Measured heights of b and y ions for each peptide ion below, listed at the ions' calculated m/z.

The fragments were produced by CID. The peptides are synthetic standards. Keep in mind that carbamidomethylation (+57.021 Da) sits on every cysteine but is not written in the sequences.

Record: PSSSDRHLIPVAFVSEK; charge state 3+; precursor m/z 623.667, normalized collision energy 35
182.097   1 (y3^2); 185.092   1 (b2); 272.124   1 (b3); 276.155   1 (y2); 305.166   1 (y5^2);
340.684   1 (y6^2); 359.156   1 (b4); 363.187   2 (y3); 384.175   4 (b7^2); 390.219   1 (y7^2);
438.745   37 (y8^2); 440.717   49 (b8^2); 462.256   2 (y4); 474.183   6 (b5); 495.287   7 (y9^2);
497.259   100 (b9^2); 545.786   4 (b10^2); 595.320   11 (b11^2); 609.324   8 (y5); 630.284   1 (b6);
680.361   15 (y6); 698.409   6 (y12^2); 704.373   3 (b13^2); 753.907   2 (b14^2); 767.343   7 (b7);
779.430   4 (y7); 797.423   3 (b15^2); 799.438   3 (y14^2); 842.954   12 (y15^2); 861.944   8 (b16^2);
876.483   86 (y8); 880.427   6 (b8); 989.567   5 (y9); 993.511   26 (b9); 1090.564   1 (b10);
1102.651   1 (y10); 1239.710   1 (y11)

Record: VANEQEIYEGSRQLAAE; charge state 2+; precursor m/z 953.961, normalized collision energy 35
285.156   1 (b3); 290.135   2 (y3); 403.219   4 (y4); 414.198   2 (b4); 531.277   7 (y5);
542.257   6 (b5); 562.273   1 (y10^2); 671.299   9 (b6); 683.336   1 (y12^2); 687.378   21 (y6);
688.826   8 (b12^2); 747.365   1 (y13^2); 752.855   56 (b13^2); 774.410   14 (y7); 784.384   15 (b7);
809.397   93 (b14^2); 831.432   100 (y8); 868.908   5 (y15^2); 904.427   1 (y16^2); 947.447   1 (b8);
960.474   18 (y9); 1076.490   21 (b9); 1123.538   50 (y10); 1133.511   5 (b10); 1220.543   8 (b11);
1236.622   17 (y11); 1365.664   9 (y12); 1376.644   23 (b12); 1493.723   5 (y13); 1504.703   14 (b13);
1617.787   19 (b14); 1622.766   1 (y14); 1688.824   3 (b15); 1736.809   1 (y15); 1759.861   1 (b16);
1807.846   1 (y16)

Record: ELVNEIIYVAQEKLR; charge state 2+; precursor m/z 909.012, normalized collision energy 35
288.203   4 (y2); 342.202   1 (b3); 416.298   8 (y3); 422.256   1 (y7^2); 456.245   5 (b4);
503.788   2 (y8^2); 545.341   10 (y4); 560.330   2 (y9^2); 585.288   9 (b5); 616.872   2 (y10^2);
673.399   18 (y5); 681.393   15 (y11^2); 698.372   14 (b6); 738.414   24 (y12^2); 744.436   61 (y6);
765.414   3 (b13^2); 787.949   26 (y13^2); 811.456   9 (b7); 821.956   1 (b14^2); 843.505   41 (y7);
844.491   27 (y14^2); 974.519   8 (b8); 1006.568   100 (y8); 1073.588   10 (b9); 1119.652   76 (y9);
1144.625   6 (b10); 1232.736   31 (y10); 1272.683   3 (b11); 1361.779   7 (y11); 1401.726   4 (b12);
1475.822   10 (y12); 1529.821   2 (b13); 1574.890   2 (y13); 1642.905   5 (b14)

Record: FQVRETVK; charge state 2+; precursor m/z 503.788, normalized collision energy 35
147.113   10 (y1); 246.181   7 (y2); 266.156   1 (b4^2); 276.134   18 (b2); 347.229   13 (y3);
366.224   4 (y6^2); 375.203   7 (b3); 381.201   5 (b6^2); 430.253   15 (y7^2); 430.735   15 (b7^2);
476.271   53 (y4); 531.304   5 (b4); 632.373   15 (y5); 660.346   18 (b5); 731.441   41 (y6);
761.394   25 (b6); 859.500   6 (y7); 860.462   100 (b7)

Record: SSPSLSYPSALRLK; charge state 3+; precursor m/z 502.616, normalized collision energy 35
147.113   1 (y1); 175.071   6 (b2); 260.197   1 (y2); 265.195   1 (y4^2); 272.124   1 (b3);
344.229   1 (y6^2); 359.156   1 (b4); 392.756   1 (y7^2); 416.298   1 (y3); 472.240   1 (b5);
474.287   3 (y8^2); 517.803   5 (y9^2); 529.382   1 (y4); 559.272   1 (b6); 574.345   3 (y10^2);
600.419   1 (y5); 617.861   4 (y11^2); 623.825   1 (b12^2); 666.388   100 (y12^2); 680.367   1 (b13^2);
687.451   1 (y6); 709.904   1 (y13^2); 722.336   1 (b7); 784.504   1 (y7); 819.388   1 (b8);
906.420   1 (b9); 947.567   1 (y8)

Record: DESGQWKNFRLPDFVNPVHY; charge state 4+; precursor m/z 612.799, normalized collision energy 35
182.081   1 (y1); 209.608   1 (y3^2); 245.077   6 (b2); 258.134   4 (y4^2); 315.156   1 (y5^2);
319.140   7 (y2); 332.109   1 (b3); 364.690   2 (y6^2); 389.130   1 (b4); 416.185   1 (b7^2);
418.208   2 (y3); 438.224   1 (y7^2); 454.558   1 (b11^3); 473.207   1 (b8^2); 486.909   1 (b12^3);
495.738   1 (y8^2); 515.261   37 (y4); 517.189   3 (b5); 539.944   1 (y13^3); 544.264   1 (y9^2);
546.741   3 (b9^2); 582.642   1 (y14^3); 607.297   1 (b15^3); 624.791   1 (b10^2); 629.304   62 (y5);
644.669   1 (y15^3); 677.662   1 (b17^3); 678.857   1 (y11^2); 681.333   2 (b11^2); 687.355   1 (y16^3);
703.268   2 (b6); 710.685   1 (b18^3); 728.373   4 (y6); 756.371   2 (b19^3); 809.412   1 (y13^2);
831.363   1 (b7); 860.908   100 (b14^2); 873.460   1 (y14^2); 875.441   1 (y7); 910.442   23 (b15^2);
945.406   1 (b8); 966.499   1 (y15^2); 967.463   9 (b16^2); 990.468   1 (y8); 1030.529   1 (y16^2);
1065.524   1 (b18^2); 1087.521   1 (y9); 1092.474   1 (b9); 1102.555   1 (y18^2); 1200.605   1 (y10);
1248.576   1 (b10); 1361.660   1 (b11)

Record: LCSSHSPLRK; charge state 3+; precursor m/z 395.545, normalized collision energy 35
147.113   5 (y1); 152.111   1 (y2^2); 257.179   15 (y4^2); 274.122   26 (b2); 293.126   8 (b5^2);
300.695   12 (y5^2); 303.214   5 (y2); 336.642   24 (b6^2); 361.154   10 (b3); 369.224   14 (y6^2);
385.169   13 (b7^2); 412.741   7 (y7^2); 416.298   8 (y3); 441.711   7 (b8^2); 448.186   11 (b4);
456.257   100 (y8^2); 513.351   20 (y4); 519.761   17 (b9^2); 536.272   65 (y9^2); 585.245   5 (b5);
600.383   4 (y5); 672.277   3 (b6); 737.442   1 (y6); 824.474   1 (y7)

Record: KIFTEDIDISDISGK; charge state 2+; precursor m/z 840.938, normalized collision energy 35
242.186   2 (b2); 291.166   20 (y3); 360.200   3 (y7^2); 389.255   7 (b3); 404.250   33 (y4);
424.232   1 (b7^2); 474.256   2 (y9^2); 490.302   5 (b4); 519.277   13 (y5); 531.769   1 (y10^2);
538.287   2 (b9^2); 596.291   3 (y11^2); 606.309   51 (y6); 619.345   19 (b5); 639.317   2 (b11^2);
646.814   2 (y12^2); 719.393   69 (y7); 720.349   29 (y13^2); 734.372   41 (b6); 739.375   4 (b13^2);
767.885   16 (b14^2); 776.891   9 (y14^2); 834.420   34 (y8); 847.456   11 (b7); 947.504   60 (y9);
962.483   50 (b8); 1062.531   77 (y10); 1075.567   30 (b9); 1162.599   11 (b10); 1191.574   41 (y11);
1277.626   41 (b11); 1292.622   58 (y12); 1390.710   27 (b12); 1439.690   100 (y13); 1477.742   11 (b13);
1534.764   8 (b14); 1552.774   35 (y14)

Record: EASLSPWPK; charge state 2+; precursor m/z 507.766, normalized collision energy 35
147.113   1 (y1); 201.087   4 (b2); 244.166   22 (y2); 288.119   2 (b3); 364.211   1 (y6^2);
401.203   3 (b4); 407.727   4 (y7^2); 430.245   3 (y3); 443.245   1 (y8^2); 488.235   3 (b5);
527.298   60 (y4); 585.288   1 (b6); 614.330   100 (y5); 727.414   5 (y6); 771.367   4 (b7);
814.446   11 (y7); 868.420   1 (b8); 885.483   1 (y8)

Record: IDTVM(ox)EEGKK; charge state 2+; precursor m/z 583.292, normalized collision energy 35
229.118   11 (b2); 275.208   1 (y2); 330.166   12 (b3); 332.229   10 (y3); 369.179   2 (y6^2);
418.713   3 (y7^2); 429.234   4 (b4); 461.272   13 (y4); 469.237   100 (y8^2); 510.239   3 (b9^2);
526.750   57 (y9^2); 576.270   2 (b5); 590.314   7 (y5); 705.312   3 (b6); 737.350   41 (y6);
834.355   6 (b7); 836.418   16 (y7); 891.376   3 (b8); 937.466   24 (y8); 1019.471   10 (b9);
1052.493   10 (y9)